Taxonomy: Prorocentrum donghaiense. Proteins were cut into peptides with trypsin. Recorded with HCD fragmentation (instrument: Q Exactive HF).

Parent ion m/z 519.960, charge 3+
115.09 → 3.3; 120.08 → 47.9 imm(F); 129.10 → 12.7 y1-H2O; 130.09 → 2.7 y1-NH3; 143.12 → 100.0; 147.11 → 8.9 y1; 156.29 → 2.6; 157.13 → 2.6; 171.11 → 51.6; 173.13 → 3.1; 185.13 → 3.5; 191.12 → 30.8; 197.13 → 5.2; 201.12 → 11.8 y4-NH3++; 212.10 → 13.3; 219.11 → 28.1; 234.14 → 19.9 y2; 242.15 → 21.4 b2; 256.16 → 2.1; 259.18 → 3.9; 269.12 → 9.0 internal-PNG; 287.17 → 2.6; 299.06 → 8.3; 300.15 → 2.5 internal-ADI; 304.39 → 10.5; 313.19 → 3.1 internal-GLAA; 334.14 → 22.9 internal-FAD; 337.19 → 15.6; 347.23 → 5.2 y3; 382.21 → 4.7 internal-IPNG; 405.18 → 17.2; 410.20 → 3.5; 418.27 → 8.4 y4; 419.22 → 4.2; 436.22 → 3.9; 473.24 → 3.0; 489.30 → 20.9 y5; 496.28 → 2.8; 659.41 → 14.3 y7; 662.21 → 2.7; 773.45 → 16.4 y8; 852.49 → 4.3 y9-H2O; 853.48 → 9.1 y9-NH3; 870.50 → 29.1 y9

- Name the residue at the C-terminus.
  K, that is, lysine.

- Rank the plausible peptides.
  LQFADIPNGLAALSK
Confidence: 99%

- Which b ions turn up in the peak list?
  b2.

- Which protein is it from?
  Uncharacterized protein (PCOR1329_LOCUS67245, A0ABN9WGW7, Prorocentrum cordatum), residues 742 to 756 (not unique: other genes encoding it, 1).

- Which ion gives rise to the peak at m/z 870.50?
  m/z 870.50: y9, the last 9 residues (PNGLAALSK), charge 1+.